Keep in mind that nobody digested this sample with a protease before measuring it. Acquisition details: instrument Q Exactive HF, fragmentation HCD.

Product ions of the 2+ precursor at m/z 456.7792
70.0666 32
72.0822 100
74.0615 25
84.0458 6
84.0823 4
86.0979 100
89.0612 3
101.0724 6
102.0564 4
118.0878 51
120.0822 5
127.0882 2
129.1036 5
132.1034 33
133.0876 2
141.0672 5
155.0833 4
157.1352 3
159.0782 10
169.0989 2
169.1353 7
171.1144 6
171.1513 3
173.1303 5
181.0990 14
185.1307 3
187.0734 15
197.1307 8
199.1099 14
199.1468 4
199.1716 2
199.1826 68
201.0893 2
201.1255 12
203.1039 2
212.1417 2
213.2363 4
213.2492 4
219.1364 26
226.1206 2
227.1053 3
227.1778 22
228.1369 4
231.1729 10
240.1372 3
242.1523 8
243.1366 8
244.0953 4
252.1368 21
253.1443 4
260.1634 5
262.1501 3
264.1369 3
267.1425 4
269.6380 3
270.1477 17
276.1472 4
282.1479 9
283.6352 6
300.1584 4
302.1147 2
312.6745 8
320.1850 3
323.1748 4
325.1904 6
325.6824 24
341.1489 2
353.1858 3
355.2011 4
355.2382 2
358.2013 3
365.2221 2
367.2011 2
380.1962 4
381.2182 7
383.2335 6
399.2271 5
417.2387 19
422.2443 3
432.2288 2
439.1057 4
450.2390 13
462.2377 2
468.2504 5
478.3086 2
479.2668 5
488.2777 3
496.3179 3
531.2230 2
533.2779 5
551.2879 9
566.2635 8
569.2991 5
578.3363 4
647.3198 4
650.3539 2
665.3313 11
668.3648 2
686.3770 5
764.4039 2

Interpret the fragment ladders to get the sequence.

The precursor ion (m/z 456.7792, charge 2+) has a neutral mass of 911.544 Da.

y ions in order from the C-terminus, measured from water plus a proton (19.018):
y1 118.0878: +99.0700 = V
y2 219.1364: +101.0486 = T
y3 320.1850: +101.0486 = T
y4 417.2387: +97.0537 = P
y5 488.2777: +71.0390 = A
y7 686.3770: +198.0993 = a gap that may be P + T (this step gives no order)
Last y ion to whole peptide (MH+): 226.17 = tentatively L/I + L/I

Stepping through the b ions from the N-terminus, beginning from a proton (1.007):
b2 227.1778: +226.1705 = tentatively L/I + L/I
b 496.3179: +269.1401 = an unassigned stretch

The steps fix [gap 226.1705][gap 198.0993]APTTV, where a mass stands for residues that they leave open.

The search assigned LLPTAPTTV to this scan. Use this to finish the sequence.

LL weighs 226.168, for the gap of 226.1705.
PT weighs 198.100, for the gap of 198.0993.
The whole peptide comes to 911.533 Da, against 911.544 measured.

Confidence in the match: very strong
Annotation:
118.0878 y1
219.1364 y2
320.1850 y3
417.2387 y4
488.2777 y5
686.3770 y7
227.1778 b2
496.3179 b5
201.1255 y2-H2O
399.2271 y4-H2O
668.3648 y7-H2O
478.3086 b5-H2O
199.1826 a2
169.0989 internal AP
171.1144 internal PT-CO
181.0990 internal PT-H2O
199.1099 internal PT
203.1039 internal TT
252.1368 internal PTA-H2O
270.1477 internal PTA
282.1479 internal PTT-H2O
300.1584 internal PTT
367.2011 internal PTAP
383.2335 internal LPTA
468.2504 internal PTAPT
569.2991 internal PTAPTT
70.0666 imm(P)
72.0822 imm(V)
74.0615 imm(T)
86.0979 imm(L/I)
253.1443 internal PTA-H2O 13C